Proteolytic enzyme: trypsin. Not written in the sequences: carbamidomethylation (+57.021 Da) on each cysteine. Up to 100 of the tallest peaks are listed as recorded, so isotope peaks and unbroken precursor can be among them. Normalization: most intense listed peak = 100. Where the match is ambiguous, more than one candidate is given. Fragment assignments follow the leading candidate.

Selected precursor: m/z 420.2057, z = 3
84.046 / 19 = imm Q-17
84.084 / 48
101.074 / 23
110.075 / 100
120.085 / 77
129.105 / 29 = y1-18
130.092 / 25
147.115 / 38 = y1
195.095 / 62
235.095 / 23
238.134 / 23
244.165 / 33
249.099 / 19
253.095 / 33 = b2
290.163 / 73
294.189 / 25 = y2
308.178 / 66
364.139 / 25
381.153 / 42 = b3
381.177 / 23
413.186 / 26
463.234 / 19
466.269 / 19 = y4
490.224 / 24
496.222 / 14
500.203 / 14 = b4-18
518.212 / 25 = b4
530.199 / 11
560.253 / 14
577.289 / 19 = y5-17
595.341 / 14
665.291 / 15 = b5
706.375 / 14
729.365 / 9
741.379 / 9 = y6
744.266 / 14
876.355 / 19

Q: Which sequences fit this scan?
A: DHQHFQTAFK (confidence 99%)

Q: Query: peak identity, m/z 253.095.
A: The m/z 253.095 peak is b2, meaning the first 2 residues (DH), charge 1+.

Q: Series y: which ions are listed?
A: y1, y2, y4 and y6.

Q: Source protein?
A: Glycine--tRNA ligase beta subunit (glyS, Q9ZKM9, Helicobacter pylori), residues 105 to 114.

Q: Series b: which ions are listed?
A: b2, b3, b4 and b5.